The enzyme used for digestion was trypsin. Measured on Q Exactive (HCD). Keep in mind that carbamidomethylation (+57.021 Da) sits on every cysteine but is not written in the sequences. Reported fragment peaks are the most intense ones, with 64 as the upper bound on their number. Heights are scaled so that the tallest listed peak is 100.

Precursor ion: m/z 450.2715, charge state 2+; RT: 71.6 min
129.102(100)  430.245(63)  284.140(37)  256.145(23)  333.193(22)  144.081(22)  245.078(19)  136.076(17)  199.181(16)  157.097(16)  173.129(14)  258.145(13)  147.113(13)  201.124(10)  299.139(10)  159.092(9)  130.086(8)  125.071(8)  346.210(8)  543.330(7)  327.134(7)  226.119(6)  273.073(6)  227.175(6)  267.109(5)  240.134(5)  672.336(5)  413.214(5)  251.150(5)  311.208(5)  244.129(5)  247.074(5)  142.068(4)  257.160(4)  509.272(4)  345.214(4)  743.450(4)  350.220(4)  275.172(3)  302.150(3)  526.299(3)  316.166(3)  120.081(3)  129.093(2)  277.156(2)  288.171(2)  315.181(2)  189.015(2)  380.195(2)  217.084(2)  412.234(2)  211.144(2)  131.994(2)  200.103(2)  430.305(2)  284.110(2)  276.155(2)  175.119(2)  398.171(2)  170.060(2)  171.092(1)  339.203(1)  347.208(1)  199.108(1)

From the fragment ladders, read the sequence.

A precursor at m/z 450.2715 with charge 2+ means a neutral mass of 898.528 Da.

y series read C-terminus first; origin at water plus a proton (19.018):
y1 147.113: +128.095 = K
y2 333.193: +186.080 = W
y3 430.245: +97.052 = P
y4 543.330: +113.085 = L/I
y6 743.450: +200.120 = a gap that fits L/I + S, or T + V (order open)
Delta (MH+ - last y): 156.09 = a gap that fits R, or G + V (order open)

Stepping through the b ions from the N-terminus, beginning from a proton (1.007):
b? 157.097: +156.090 = a gap that fits R, or G + V (order open)
b? 244.129: +87.032 = S

b 244.129 plus y 543.330 differs from the neutral mass plus two protons by 113.08 = L/I

Putting the steps together: [156.090 Da]SLLPWK. This is not a full sequence. L stands for leucine or isoleucine, which have the same mass.

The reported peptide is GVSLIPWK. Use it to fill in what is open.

156.090 = GV (calculated 156.090)
The peptide's calculated mass is 898.528 Da.

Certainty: high
Peak labels: 129.102: a2+; 130.086: y1-NH3+; 147.113: y1+; 157.097: b2+; 159.092: imm W; 173.129: internal SL-CO; 199.181: internal LI-CO; 201.124: internal SL; 211.144: internal IP; 226.119: b3-H2O+; 227.175: internal LI; 244.129: b3+; 256.145: internal PW-CO; 284.140: internal PW; 315.181: y2-H2O+; 316.166: y2-NH3+; 333.193: y2+; 339.203: b4-H2O+; 412.234: y3-H2O+; 413.214: y3-NH3+; 430.245: y3+; 526.299: y4-NH3+; 543.330: y4+; 743.450: y6+